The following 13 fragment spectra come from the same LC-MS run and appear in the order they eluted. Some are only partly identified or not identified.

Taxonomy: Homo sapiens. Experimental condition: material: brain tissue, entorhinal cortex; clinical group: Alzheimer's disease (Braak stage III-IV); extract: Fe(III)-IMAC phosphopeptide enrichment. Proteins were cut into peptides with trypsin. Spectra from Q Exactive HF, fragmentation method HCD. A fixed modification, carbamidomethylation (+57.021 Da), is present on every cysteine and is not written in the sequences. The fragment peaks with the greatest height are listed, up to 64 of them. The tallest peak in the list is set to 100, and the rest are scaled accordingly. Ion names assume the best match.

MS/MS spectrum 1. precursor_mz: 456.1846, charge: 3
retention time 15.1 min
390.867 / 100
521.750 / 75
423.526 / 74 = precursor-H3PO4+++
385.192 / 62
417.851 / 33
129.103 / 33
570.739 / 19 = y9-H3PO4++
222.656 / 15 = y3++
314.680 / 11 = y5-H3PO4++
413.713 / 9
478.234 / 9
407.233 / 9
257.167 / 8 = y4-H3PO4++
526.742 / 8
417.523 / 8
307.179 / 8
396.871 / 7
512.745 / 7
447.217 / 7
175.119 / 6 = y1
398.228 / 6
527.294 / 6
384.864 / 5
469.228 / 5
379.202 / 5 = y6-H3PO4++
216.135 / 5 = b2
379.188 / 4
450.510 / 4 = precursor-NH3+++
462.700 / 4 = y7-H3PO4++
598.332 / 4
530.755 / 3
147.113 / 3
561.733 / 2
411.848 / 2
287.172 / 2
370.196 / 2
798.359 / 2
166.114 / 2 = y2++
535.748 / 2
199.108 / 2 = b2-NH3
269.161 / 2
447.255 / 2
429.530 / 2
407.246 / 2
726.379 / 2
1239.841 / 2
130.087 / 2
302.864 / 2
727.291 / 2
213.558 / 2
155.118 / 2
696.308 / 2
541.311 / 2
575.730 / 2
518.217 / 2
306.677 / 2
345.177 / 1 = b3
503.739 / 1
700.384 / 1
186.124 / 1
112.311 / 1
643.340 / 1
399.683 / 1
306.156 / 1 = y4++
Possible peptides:
- KSES[Phospho]EDS[Phospho]IRR, 99%
Error: -0.5 ppm
Intensity explained: 26%
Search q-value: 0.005
Observed mass: 1365.532 Da

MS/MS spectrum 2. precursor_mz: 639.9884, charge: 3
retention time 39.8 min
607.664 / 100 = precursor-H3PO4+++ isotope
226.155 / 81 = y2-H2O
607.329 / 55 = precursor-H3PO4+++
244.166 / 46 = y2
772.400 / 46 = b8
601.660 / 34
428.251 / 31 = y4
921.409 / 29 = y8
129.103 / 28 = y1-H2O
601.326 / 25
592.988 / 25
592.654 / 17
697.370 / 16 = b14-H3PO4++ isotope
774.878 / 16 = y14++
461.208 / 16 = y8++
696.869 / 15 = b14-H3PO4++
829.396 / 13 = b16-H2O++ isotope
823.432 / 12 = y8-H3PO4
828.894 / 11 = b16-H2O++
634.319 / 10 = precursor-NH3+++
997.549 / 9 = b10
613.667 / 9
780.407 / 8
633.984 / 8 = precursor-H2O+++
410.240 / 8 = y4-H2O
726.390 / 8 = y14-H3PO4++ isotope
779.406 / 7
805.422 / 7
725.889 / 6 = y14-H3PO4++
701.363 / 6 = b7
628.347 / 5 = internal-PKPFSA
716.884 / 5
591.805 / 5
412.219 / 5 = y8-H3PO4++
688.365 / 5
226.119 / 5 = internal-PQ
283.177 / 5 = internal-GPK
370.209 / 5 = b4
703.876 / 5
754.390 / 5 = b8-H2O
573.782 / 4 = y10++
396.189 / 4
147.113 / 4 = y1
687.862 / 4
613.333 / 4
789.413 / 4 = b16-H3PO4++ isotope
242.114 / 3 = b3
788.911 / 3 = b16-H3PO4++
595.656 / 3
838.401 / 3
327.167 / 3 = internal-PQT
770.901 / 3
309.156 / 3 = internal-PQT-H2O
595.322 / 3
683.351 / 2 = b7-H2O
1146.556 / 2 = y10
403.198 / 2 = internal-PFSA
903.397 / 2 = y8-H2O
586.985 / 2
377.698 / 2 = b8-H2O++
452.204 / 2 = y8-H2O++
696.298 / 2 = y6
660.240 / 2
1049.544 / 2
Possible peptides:
- SGPKPFSAPKPQTS[Phospho]PSPK, 90%
- SGPKPFSAPKPQT[Phospho]SPSPK, 10%
Too few site-determining ions to place the modification firmly.
Error: +1.9 ppm
Intensity explained: 78%
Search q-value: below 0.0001
Observed mass: 1916.943 Da

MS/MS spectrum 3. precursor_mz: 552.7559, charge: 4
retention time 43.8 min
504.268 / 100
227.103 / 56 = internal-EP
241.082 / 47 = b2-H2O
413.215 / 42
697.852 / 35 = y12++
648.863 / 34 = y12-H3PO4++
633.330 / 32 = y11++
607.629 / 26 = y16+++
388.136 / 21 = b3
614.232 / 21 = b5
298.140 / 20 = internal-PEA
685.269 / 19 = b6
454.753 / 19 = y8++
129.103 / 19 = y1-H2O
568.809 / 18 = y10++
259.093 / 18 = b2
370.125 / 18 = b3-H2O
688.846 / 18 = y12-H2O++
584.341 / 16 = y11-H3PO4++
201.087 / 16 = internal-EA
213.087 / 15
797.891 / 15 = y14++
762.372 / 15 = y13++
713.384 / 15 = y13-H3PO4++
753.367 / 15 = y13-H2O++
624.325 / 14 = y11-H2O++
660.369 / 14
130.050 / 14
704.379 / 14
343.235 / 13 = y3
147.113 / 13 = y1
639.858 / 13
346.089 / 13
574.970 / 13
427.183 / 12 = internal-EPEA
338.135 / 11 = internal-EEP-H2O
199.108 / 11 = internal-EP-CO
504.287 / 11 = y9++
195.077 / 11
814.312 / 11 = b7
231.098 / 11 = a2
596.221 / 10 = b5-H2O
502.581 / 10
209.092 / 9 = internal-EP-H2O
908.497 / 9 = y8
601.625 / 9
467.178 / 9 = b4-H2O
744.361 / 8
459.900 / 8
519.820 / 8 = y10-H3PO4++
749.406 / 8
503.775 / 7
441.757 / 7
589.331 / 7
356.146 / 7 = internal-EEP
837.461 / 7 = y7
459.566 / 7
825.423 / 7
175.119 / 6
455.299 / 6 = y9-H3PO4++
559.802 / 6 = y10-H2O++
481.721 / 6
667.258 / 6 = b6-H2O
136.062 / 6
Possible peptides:
- EEEPEAEEEEVAAKKS[Phospho]PVK, 99%
Error: +2.8 ppm
Intensity explained: 67%
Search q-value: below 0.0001
Observed mass: 2206.994 Da

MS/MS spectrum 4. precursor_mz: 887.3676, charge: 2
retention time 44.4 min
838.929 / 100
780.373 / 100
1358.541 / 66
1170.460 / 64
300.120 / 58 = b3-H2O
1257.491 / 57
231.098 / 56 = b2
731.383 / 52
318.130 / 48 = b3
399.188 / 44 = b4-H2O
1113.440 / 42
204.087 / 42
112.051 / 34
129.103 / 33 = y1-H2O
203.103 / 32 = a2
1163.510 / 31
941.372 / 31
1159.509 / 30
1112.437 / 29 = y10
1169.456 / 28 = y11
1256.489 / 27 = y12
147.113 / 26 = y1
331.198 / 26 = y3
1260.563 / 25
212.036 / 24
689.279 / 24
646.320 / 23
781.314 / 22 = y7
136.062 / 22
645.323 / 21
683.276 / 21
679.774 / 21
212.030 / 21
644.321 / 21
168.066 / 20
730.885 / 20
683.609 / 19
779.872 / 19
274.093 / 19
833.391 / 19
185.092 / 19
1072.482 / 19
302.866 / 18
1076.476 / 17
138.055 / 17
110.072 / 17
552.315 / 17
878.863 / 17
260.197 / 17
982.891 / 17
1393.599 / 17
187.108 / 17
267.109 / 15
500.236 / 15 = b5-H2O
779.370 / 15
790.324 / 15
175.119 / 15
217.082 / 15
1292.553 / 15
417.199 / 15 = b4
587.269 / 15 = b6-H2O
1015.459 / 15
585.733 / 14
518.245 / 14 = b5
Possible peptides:
- TESVTSGPM[Oxidation]SPEGS[Phospho]PSK, 95%
Error: +1.7 ppm
Intensity explained: 27%
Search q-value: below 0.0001
Observed mass: 1772.721 Da

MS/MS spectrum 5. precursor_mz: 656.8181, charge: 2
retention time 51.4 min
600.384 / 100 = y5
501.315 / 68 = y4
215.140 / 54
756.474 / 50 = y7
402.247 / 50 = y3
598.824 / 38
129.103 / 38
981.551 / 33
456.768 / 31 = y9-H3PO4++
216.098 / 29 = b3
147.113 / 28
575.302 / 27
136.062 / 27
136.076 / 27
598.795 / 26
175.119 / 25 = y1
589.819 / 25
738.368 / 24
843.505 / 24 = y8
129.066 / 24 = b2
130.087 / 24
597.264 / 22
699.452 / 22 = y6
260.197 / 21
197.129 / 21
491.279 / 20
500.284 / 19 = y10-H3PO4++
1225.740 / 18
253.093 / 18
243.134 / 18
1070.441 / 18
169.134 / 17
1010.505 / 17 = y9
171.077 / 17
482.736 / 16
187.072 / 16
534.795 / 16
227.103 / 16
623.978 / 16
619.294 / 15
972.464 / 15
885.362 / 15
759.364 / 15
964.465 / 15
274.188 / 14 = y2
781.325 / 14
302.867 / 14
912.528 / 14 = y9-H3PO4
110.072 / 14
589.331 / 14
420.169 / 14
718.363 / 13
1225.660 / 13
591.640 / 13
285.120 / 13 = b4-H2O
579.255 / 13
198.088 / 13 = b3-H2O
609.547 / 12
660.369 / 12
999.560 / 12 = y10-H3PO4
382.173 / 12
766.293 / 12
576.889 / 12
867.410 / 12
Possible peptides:
- GASSS[Phospho]SGVVVQVR, 95%
Error: +2.5 ppm
Intensity explained: 37%
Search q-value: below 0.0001
Observed mass: 1311.622 Da

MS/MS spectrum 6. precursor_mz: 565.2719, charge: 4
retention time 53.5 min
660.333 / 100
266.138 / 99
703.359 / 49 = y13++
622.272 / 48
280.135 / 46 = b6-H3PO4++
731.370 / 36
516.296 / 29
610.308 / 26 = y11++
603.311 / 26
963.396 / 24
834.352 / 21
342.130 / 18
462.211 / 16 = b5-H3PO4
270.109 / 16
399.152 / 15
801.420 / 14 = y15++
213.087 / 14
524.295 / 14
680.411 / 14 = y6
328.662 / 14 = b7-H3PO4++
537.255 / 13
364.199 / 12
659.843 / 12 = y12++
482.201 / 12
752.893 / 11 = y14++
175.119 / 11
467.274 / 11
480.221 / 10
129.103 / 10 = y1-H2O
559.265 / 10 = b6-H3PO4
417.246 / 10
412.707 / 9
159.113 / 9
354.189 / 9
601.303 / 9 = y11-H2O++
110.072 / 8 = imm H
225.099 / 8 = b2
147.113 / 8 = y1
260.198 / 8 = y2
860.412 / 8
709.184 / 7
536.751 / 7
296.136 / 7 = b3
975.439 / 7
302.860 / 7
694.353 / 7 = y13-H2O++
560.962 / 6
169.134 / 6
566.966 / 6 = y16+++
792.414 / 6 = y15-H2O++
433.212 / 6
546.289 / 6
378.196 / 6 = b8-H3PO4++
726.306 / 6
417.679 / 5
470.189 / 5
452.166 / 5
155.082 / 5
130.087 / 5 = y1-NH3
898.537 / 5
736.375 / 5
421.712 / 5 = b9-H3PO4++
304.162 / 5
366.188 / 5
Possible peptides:
- HSAPS[Phospho]PPVSVGSEEHPHSVLK, 98%
Error: +2.5 ppm
Intensity explained: 31%
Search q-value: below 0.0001
Observed mass: 2257.058 Da

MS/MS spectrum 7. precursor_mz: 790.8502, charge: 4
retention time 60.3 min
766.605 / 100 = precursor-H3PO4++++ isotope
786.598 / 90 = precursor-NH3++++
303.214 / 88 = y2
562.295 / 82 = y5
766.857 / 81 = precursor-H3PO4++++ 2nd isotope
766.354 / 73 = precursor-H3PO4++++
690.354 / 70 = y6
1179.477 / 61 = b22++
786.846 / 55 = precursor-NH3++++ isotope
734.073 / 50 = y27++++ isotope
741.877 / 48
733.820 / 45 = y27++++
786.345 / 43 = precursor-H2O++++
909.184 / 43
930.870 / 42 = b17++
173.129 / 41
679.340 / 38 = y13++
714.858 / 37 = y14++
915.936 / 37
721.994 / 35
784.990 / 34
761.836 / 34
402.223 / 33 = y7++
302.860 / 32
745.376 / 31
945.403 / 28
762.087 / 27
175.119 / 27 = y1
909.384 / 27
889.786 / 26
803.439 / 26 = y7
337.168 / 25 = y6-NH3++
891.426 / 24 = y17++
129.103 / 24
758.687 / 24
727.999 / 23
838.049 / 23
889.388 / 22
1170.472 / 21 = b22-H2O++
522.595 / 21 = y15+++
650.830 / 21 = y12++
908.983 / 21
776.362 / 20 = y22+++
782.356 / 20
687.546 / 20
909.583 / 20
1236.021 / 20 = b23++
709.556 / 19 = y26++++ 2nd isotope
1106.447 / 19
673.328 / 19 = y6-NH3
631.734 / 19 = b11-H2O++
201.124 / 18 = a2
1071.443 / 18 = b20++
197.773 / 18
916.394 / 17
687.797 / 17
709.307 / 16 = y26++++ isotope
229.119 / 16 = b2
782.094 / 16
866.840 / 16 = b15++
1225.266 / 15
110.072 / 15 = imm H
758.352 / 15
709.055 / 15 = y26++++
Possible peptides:
- LDVS[Phospho]HSDTEESVTDHAGPPSSELQGSDKR, 30%
- LDVSHS[Phospho]DTEESVTDHAGPPSSELQGSDKR, 30%
- LDVSHSDT[Phospho]EESVTDHAGPPSSELQGSDKR, 15%
- LDVSHSDTEES[Phospho]VTDHAGPPSSELQGSDKR, 15%
Too few site-determining ions to place the modification firmly.
Observed mass: 3159.372 Da

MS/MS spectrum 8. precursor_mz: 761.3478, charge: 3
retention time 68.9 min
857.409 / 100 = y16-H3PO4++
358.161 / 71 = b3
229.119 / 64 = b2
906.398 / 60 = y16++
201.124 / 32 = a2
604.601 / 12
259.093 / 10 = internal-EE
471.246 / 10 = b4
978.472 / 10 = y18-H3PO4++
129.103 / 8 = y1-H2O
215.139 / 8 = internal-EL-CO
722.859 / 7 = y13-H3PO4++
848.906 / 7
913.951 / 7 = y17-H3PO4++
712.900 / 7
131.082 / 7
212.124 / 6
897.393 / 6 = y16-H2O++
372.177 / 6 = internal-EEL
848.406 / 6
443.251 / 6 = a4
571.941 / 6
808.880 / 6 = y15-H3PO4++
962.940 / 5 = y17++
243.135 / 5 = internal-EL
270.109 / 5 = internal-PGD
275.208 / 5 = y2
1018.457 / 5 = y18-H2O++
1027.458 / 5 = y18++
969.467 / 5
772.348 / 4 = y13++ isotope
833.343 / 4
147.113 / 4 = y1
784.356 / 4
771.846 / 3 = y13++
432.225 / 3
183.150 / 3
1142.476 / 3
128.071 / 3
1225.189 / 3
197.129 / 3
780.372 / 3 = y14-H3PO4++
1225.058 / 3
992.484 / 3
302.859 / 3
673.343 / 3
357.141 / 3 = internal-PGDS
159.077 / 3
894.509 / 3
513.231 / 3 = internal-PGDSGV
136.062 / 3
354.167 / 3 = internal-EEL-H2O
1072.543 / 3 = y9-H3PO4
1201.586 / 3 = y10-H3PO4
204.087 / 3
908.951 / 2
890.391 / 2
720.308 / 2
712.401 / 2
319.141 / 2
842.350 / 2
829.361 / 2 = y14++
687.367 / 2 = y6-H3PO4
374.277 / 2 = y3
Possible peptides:
- VEELPGDSGVEFTHDES[Phospho]VKK, 80%
- VEELPGDSGVEFT[Phospho]HDESVKK, 15%
Too few site-determining ions to place the modification firmly.
Observed mass: 2281.022 Da

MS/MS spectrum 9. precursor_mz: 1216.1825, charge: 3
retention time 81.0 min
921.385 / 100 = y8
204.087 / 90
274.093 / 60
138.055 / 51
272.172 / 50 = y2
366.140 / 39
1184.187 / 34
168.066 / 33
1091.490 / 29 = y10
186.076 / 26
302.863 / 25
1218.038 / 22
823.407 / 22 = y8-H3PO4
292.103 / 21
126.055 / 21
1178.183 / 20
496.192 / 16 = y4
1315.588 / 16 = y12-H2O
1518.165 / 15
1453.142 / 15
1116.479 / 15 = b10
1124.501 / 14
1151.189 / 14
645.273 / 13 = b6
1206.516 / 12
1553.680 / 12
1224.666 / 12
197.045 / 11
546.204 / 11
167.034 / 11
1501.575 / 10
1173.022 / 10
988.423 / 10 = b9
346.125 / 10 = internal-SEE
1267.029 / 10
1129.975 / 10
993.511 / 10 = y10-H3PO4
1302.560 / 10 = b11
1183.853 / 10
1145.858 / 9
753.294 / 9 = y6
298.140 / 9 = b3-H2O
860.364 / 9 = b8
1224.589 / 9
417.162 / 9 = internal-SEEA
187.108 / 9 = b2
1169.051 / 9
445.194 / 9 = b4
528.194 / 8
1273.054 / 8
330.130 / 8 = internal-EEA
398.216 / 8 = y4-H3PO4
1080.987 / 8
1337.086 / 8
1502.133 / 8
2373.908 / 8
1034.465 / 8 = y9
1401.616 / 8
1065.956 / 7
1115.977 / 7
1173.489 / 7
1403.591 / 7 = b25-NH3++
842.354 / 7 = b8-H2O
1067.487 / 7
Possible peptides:
- VSEEAESQQQWDTSKGEQVS[Phospho]QNGLPAEQGS[Phospho]PR, 70%
- VSEEAESQQQWDTS[Phospho]KGEQVSQNGLPAEQGS[Phospho]PR, 15%
- another sequence or form, 15%
Too few site-determining ions to place the modification firmly.
Observed mass: 3645.526 Da

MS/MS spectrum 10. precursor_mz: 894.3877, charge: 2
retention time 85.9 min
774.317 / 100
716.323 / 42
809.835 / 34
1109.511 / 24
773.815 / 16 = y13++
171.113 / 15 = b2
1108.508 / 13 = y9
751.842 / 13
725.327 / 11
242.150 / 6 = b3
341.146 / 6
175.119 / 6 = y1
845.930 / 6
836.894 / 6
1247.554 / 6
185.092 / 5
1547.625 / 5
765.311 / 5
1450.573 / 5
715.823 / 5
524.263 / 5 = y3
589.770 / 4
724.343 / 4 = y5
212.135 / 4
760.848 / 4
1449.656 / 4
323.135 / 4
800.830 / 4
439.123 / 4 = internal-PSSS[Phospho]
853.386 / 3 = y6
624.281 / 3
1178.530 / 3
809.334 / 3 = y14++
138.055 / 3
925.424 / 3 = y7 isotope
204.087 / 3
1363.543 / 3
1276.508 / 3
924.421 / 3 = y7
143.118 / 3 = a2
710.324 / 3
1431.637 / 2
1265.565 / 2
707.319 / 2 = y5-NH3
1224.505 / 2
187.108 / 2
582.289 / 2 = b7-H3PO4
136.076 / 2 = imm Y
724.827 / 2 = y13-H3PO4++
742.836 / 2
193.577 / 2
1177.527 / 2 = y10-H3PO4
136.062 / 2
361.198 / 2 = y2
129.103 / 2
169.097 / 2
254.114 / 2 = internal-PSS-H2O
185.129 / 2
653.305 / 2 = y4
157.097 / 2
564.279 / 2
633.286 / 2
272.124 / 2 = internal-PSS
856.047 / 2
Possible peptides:
- VAAPSSS[Phospho]PSAEAEYWR, 70%
- VAAPSS[Phospho]SPSAEAEYWR, 15%
- VAAPS[Phospho]SSPSAEAEYWR, 15%
Too few site-determining ions to place the modification firmly.
Observed mass: 1786.761 Da

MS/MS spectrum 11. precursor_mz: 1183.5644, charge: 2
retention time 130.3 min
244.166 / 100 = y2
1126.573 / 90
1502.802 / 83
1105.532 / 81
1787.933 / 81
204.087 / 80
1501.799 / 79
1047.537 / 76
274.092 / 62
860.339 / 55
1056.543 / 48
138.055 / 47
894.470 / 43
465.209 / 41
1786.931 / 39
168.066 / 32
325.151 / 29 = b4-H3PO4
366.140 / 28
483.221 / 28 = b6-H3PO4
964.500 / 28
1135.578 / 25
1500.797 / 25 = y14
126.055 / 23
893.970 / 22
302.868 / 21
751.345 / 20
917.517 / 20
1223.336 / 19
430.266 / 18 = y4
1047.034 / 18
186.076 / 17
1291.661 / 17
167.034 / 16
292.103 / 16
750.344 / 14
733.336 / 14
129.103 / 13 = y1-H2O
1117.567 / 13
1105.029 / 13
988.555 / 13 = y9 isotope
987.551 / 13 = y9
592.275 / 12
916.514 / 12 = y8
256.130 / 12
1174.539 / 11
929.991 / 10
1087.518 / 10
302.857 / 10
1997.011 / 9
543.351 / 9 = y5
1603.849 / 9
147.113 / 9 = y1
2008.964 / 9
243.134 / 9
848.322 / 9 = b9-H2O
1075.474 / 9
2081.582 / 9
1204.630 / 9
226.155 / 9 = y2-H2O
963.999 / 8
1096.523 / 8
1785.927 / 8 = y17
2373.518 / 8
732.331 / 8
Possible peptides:
- S[Phospho]APSSAPSTPLSTDAPEFLSVPK, 45%
- SAPS[Phospho]SAPSTPLSTDAPEFLSVPK, 20%
- SAPSS[Phospho]APSTPLSTDAPEFLSVPK, 20%
Too few site-determining ions to place the modification firmly.
Observed mass: 2365.114 Da

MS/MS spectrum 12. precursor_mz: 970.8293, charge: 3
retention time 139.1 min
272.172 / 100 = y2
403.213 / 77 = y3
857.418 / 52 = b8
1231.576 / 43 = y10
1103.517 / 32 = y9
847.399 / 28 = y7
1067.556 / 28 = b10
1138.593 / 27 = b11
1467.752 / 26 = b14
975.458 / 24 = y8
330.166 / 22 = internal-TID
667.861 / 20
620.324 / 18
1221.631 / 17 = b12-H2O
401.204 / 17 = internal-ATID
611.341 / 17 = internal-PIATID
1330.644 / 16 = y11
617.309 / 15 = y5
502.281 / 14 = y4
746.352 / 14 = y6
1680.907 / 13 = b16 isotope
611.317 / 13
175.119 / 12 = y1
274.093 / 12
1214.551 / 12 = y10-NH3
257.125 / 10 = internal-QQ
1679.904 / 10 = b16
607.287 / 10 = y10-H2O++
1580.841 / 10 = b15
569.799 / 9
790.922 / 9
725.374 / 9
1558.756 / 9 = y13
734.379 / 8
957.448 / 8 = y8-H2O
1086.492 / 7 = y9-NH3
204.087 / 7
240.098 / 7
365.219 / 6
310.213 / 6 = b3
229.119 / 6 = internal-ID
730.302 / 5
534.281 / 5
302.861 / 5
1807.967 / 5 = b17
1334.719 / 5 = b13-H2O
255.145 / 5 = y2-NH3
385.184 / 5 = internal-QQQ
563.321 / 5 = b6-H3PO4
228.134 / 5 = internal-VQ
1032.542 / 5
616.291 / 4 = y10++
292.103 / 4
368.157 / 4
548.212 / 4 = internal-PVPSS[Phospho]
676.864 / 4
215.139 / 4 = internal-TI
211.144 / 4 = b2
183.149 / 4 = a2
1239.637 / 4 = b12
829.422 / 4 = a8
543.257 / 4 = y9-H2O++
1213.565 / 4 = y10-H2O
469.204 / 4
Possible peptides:
- IPVPSS[Phospho]PVPIATIDLVQQQTEDVMPR, 70%
- IPVPS[Phospho]SPVPIATIDLVQQQTEDVMPR, 25%
Too few site-determining ions to place the modification firmly.
Observed mass: 2909.466 Da

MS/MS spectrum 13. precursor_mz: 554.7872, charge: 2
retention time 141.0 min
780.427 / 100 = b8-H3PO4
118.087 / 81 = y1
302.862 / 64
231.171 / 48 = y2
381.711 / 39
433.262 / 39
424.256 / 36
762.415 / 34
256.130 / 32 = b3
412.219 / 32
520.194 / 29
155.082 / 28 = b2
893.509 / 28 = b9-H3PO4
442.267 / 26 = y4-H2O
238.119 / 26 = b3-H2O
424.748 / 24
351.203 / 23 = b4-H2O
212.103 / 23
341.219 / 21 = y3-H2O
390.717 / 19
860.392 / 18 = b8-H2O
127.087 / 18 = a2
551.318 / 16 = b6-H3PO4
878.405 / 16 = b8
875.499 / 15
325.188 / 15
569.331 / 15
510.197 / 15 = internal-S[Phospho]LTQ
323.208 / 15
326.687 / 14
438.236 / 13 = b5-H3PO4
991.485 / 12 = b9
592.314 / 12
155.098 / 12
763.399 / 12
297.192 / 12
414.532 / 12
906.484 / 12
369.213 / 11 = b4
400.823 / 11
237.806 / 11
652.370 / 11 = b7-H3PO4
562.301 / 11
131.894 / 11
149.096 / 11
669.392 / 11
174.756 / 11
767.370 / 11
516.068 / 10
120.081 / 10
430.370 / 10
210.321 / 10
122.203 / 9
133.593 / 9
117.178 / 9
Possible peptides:
- GPTIS[Phospho]LTQIV, 60%
- GPTISLT[Phospho]QIV, 40%
Too few site-determining ions to place the modification firmly.
Observed mass: 1107.560 Da